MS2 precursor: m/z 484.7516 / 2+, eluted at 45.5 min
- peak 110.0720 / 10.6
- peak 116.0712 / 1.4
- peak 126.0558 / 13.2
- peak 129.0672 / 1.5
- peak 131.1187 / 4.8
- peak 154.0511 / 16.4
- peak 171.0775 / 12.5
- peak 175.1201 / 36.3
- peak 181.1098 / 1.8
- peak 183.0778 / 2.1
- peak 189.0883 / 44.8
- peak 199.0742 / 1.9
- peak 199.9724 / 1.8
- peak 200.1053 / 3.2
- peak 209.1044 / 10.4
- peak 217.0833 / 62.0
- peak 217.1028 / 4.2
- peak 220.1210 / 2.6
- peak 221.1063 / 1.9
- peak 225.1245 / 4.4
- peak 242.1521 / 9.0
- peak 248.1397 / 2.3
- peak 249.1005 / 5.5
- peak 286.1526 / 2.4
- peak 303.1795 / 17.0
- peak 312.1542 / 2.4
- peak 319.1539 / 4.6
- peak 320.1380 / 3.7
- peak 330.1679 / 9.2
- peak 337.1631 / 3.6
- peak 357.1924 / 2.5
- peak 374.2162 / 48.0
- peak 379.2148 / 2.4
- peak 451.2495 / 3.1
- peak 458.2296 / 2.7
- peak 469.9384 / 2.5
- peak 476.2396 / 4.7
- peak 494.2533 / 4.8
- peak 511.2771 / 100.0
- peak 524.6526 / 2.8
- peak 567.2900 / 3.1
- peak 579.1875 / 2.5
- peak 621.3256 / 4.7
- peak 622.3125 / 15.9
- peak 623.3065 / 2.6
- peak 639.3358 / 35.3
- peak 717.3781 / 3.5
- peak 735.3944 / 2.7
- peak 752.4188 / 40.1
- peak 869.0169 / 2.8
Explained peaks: Imm-H = 110.07 | y1 = 175.12 | int. HA-CO = 181.11 | a2 = 189.09 | b2-H2O = 199.07 | int. AQ = 200.11 | int. HA = 209.10 | b2 = 217.08 | int. LQ = 242.15 | y2-NH3 = 286.15 | y2 = 303.18 | b3-H2O = 312.15 | b3 = 330.17 | int. QHA = 337.16 | y3-NH3 = 357.19 | y3 = 374.22 | b4 = 458.23 | p-NH3²⁺ = 476.24 | y4-NH3 = 494.25 | y4 = 511.28 | y5-NH3 = 622.31 | y5 = 639.34 | y6-NH3 = 735.39 | y6 = 752.42
Suggested sequence: SELQHAQR
Match confidence: 0.99
Other possibilities: none in contention
Modified residues: none
Chemical formula: C39H65N15O14
Precursor mass error: +5.3 ppm
Matched intensity: 81%
Protein match: Guanylate-binding protein 5 (GBP5, Q96PP8)
Position in protein: 568-575

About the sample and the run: The sample was prepared from Homo sapiens. These are HCD spectra.